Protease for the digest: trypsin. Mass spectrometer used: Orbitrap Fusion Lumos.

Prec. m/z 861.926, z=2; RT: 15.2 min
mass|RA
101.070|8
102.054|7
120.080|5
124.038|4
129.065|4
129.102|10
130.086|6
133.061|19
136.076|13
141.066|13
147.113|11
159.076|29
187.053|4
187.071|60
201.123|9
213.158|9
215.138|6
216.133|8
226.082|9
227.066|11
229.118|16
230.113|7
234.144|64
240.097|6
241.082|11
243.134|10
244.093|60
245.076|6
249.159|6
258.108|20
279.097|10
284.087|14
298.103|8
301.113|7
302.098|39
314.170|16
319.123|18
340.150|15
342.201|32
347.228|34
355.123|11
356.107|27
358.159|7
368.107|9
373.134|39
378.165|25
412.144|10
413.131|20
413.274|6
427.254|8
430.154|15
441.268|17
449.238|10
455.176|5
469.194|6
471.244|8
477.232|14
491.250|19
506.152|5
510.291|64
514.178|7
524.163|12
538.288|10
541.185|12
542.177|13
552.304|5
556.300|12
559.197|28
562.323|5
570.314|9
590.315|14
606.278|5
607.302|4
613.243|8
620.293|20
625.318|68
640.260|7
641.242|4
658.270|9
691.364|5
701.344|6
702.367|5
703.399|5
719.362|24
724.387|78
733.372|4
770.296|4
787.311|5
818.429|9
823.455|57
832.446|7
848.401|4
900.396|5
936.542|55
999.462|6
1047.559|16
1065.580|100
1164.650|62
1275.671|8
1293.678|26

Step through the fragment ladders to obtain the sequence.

The precursor m/z of 861.926 at charge 2+ translates to a neutral mass of 1721.837 Da.

y ladder as read from the C-terminus, with water plus a proton (19.018) as the base:
y1 147.113: +128.095 = K
y2 234.144: +87.031 = S
y3 347.228: +113.084 = L/I
y4 510.291: +163.063 = Y
y5 625.318: +115.027 = D
y6 724.387: +99.069 = V
y7 823.455: +99.068 = V
y8 936.542: +113.087 = L/I
y9 1065.580: +129.038 = E
y10 1164.650: +99.070 = V
Going from the last y ion to the whole peptide (MH+): 558.19 = a gap of unknown composition

Series: b; read from: N-terminus; start: a proton (1.007):
b? 187.071: +186.064 = a gap that may be W, or A + D, or E + G (this step gives no order)
b? 302.098: +115.027 = D
b? 430.154: +128.056 = Q
b? 559.197: +129.043 = E
b? 658.270: +99.073 = V
b? 787.311: +129.041 = E
b? 900.396: +113.085 = L/I
b? 999.462: +99.066 = V

Reading, N- to C-terminus: <gap 186.064>DQEVELVVDYLSK (unresolved stretches are given as masses). Mass does not tell L from I, so L stands for either.

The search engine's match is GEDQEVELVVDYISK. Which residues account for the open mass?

186.064 = GE (calculated 186.064)
Peptide mass: 1721.836 Da (calculated).

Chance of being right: 0.99
Interpreted peaks: 101.070 immonium Q; 102.054 immonium E; 129.102 y1-H2O; 130.086 y1-NH3; 136.076 immonium Y; 147.113 y1; 159.076 a2; 187.071 b2; 201.123 internal IS; 213.158 internal LV; 215.138 internal EL-CO; 216.133 y2-H2O; 227.066 internal ED-H2O; 229.118 internal EV; 230.113 internal QE-CO; 234.144 y2; 240.097 internal QE-H2O; 243.134 internal EL; 244.093 internal DQ; 245.076 internal ED; 258.108 internal QE; 279.097 internal DY; 284.087 b3-H2O; 302.098 b3; 314.170 internal VVD; 340.150 internal EVE-H2O; 342.201 internal VEL; 347.228 y3; 355.123 internal EDQ-H2O; 358.159 internal EVE; 373.134 internal EDQ; 378.165 internal VDY; 412.144 b4-H2O; 413.131 b4-NH3; 427.254 internal LVVD; 430.154 b4; 441.268 internal VELV; 471.244 internal EVEL; 477.232 internal VVDY; 491.250 internal VDYI; 510.291 y4; 541.185 b5-H2O; 542.177 b5-NH3; 559.197 b5; 607.302 y5-H2O; 625.318 y5; 640.260 b6-H2O; 641.242 b6-NH3; 658.270 b6; 702.367 y12-H2O^2; 724.387 y6; 787.311 b7; 823.455 y7; 900.396 b8; 936.542 y8; 999.462 b9; 1065.580 y9; 1164.650 y10; 1275.671 y11-H2O